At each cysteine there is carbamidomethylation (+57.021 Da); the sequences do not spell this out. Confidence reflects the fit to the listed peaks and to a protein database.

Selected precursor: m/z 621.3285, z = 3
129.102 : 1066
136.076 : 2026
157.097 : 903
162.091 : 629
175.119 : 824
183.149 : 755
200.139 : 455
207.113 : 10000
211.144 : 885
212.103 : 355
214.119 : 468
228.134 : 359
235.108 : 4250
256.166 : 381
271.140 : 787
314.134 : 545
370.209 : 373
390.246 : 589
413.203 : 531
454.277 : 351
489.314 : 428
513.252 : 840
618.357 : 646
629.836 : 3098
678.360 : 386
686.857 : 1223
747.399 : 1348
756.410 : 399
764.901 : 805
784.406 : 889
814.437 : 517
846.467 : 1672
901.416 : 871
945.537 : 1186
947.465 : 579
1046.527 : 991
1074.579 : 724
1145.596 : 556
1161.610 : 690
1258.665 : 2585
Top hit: SFVGVNPSEVVEEVSKR
Chance of being right: 0.99
Not ruled out: nothing close
Modified residues: none
Molecular formula: C81H132N22O28
Precursor error: +3.0 ppm
Explained intensity: 77%
Bond coverage: 13 of 16
Residues the ladder does not order: S1-F2, G4-V5, S15-K16
Identified fragments: int. VG-CO = 129.102 | int. VG = 157.097 | y1 = 175.119 | a2 = 207.113 | int. NP = 212.103 | int. VN = 214.119 | b2 = 235.108 | int. VGV = 256.166 | int. GVN = 271.140 | int. PSE = 314.134 | int. VGVN = 370.209 | y3 = 390.246 | int. PSEV = 413.203 | y4 = 489.314 | y5 = 618.357 | y11++ = 629.836 | y12++ = 686.857 | y6 = 747.399 | y14++ = 764.901 | y15++ = 814.437 | y7 = 846.467 | y8 = 945.537 | y9 = 1074.579 | y10 = 1161.610 | y11 = 1258.665

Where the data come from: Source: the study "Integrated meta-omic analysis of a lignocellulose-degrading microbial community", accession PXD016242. Sample details: organism: SEM1b microbial consortium (Ruminiclostridium thermocellum, Coprothermobacter proteolyticus, Methanothermobacter thermautotrophicus and others); material: cells from culture; medium: spruce cellulose medium; time: 23 h. enzyme=trypsin. Spectra were acquired by HCD fragmentation; the instrument was Q Exactive.